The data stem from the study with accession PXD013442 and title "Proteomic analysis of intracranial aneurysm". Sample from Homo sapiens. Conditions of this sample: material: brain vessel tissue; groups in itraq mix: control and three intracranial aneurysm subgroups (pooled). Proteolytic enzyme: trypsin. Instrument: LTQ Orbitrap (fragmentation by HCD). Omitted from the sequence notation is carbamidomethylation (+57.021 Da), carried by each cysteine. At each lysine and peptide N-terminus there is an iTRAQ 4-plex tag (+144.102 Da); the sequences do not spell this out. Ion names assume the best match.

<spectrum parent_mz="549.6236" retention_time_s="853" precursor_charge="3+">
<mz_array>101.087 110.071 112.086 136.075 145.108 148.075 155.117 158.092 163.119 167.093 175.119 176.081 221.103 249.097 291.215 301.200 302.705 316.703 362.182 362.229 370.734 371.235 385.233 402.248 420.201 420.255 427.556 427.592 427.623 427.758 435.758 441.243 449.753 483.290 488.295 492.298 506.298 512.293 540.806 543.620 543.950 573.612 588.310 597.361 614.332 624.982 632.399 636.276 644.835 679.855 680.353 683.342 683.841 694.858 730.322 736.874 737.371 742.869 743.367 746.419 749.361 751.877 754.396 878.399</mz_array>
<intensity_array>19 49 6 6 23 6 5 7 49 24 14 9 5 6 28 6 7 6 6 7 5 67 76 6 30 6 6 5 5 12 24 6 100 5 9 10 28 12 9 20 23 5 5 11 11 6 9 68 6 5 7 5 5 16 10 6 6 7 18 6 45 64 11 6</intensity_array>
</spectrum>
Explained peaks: 110.071 is imm(H); 112.086 is imm(R-NH3); 145.108 is whole tag; 158.092 is y1-NH3; 175.119 is y1; 316.703 is b3²⁺; 385.233 is b4²⁺; 420.201 is y3; 441.243 is b5-NH3²⁺; 449.753 is b5²⁺; 506.298 is b6²⁺; 540.806 is b7-H2O²⁺; 543.620 is prec-H2O³⁺; 543.950 is prec-NH3³⁺; 614.332 is b8²⁺; 632.399 is b3; 636.276 is y5; 679.855 is b9²⁺; 680.353 is b9²⁺ iso1; 694.858 is y10²⁺; 736.874 is b10²⁺; 737.371 is b10²⁺ iso1; 749.361 is y6; 878.399 is y7
Candidate: NTKHEISEMNR 99%
PTMs: only the fixed ones
Chemical formula: C62[13C]6H115N21[15N]2O22S
Monoisotopic mass: 1645.8450 Da
Bond coverage: 8 of 10
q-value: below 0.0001
Species: Homo sapiens
Order taken from the database: T2-K3, S7-E8